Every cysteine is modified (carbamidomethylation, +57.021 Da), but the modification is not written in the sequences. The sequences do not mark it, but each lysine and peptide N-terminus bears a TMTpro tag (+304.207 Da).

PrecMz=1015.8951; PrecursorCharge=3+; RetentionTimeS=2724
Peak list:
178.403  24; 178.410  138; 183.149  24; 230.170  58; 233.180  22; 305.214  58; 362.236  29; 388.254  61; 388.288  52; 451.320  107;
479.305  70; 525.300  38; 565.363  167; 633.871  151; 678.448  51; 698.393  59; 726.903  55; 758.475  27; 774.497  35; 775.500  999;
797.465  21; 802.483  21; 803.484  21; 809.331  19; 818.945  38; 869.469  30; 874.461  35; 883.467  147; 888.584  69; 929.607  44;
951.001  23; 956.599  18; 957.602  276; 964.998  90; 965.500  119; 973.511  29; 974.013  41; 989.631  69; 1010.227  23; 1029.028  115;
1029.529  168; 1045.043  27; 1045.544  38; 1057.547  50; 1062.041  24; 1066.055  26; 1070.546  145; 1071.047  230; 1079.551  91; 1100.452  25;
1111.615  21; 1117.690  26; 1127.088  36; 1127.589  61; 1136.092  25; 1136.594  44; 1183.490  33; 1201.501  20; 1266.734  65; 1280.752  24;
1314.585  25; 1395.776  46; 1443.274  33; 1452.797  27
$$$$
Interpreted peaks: 451.320 (y1 +K) | 565.363 (y2 +N) | 678.448 (y3 +L) | 775.500 (y4 +P) | 388.254 (y4(2+)) | 888.584 (y5 +I) | 989.631 (y6 +T) | 1117.690 (y7 +Q) | 1280.752 (y8 +Y) | 1045.043 (y16(2+)) | 362.236 (b1 +G) | 525.300 (b2 +Y) | 957.602 (b3 +K) | 479.305 (b3(2+)) | 1266.734 (b6 +PPD) | 633.871 (b6(2+)) | 1395.776 (b7 +E) | 698.393 (b7(2+)) | 1452.797 (b8 +G) | 726.903 (b8(2+)) | 818.945 (b10(2+) +PS) | 883.467 (b11(2+) +E) | 964.998 (b12(2+) +Y) | 1029.028 (b13(2+) +Q) | 1079.551 (b14(2+) +T) | 1136.092 (b15(2+) +I) | 758.475 (y4-17) | 874.461 (b11-18(2+)) | 1070.546 (b14-18(2+)) | 1071.047 (b14-17(2+)) | 1127.088 (b15-18(2+)) | 1127.589 (b15-17(2+)) | 929.607 (a3) | 1010.227 (parent-17(3+)) | 305.214 (cleaved tag) | 965.500 (b12(2+)+i) | 1029.529 (b13(2+)+i) | 1045.544 (y16(2+)+i) | 1136.594 (b15(2+)+i)
Hits:
  GYKPPDEGPSEYQTIPLNK, probability 99%
Mods: only the fixed ones
Formula: C120[13C]21H220N26[15N]6O41
Precursor mass error: -0.2 ppm
Matched intensity: 83%
Bonds covered: 15 of 18
Protein match: COP9 signalosome complex subunit 5 (COPS5, Q92905)
Position in protein: 192-210
Measured neutral mass: 3044.663 Da
Order not fixed by the main ion series: P4-D6, P9-S10

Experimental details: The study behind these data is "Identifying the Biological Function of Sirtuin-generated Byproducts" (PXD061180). The sample derives from Homo sapiens. The sample: strain: HCT116; material: cell lysate; extract: soluble fraction after 48-58 °C heat gradient; multiplexed treatments: water control, O-acetyl-ADP-ribose, ADP-ribose, nicotinamide, NAD, AMP (1 mM each). Proteins were digested with trypsin. MS instrument: Orbitrap Fusion Lumos | fragmentation: HCD.